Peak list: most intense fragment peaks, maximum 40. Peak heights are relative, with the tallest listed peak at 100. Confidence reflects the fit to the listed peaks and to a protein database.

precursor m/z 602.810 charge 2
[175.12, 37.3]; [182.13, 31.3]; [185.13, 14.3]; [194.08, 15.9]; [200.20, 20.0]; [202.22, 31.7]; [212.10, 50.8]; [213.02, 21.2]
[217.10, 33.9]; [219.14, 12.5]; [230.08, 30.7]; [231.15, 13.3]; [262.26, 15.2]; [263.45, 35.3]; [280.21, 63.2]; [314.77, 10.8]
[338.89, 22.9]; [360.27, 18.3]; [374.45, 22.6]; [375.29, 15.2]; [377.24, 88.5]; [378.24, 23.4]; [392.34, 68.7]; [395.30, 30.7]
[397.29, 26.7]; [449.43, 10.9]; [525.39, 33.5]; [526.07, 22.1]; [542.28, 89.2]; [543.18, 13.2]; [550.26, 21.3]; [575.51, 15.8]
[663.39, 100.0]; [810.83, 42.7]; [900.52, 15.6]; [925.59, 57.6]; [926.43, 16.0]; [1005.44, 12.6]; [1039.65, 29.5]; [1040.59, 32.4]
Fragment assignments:
280.21: y2
395.30: y3
542.28: y4
392.34: b1
449.43: b2
550.26: b3
663.39: b4
925.59: b6
1039.65: b7
262.26: y2-H2O
377.24: y3-H2O
543.18: y4 13C
926.43: b6 13C
Best hit: (+304.21)-SGTIFDNF
Confidence in the match: firm
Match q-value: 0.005 | Peptide ends: one end was not made by the enzyme | Order taken from the database: none

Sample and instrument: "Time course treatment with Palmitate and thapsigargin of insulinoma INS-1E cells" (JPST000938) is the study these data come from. The sample originates from Rattus rattus. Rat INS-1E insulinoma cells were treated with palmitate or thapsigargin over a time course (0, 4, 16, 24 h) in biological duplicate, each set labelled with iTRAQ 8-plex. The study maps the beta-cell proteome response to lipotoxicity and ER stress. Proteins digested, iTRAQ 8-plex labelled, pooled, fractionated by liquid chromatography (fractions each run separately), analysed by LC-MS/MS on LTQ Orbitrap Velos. Experimental condition: material: INS-1E insulinoma cells; strain: INS-1E. enzyme=trypsin. Spectra from LTQ Orbitrap Velos, fragmentation method CID. Fragment tolerance: 0.5 m/z.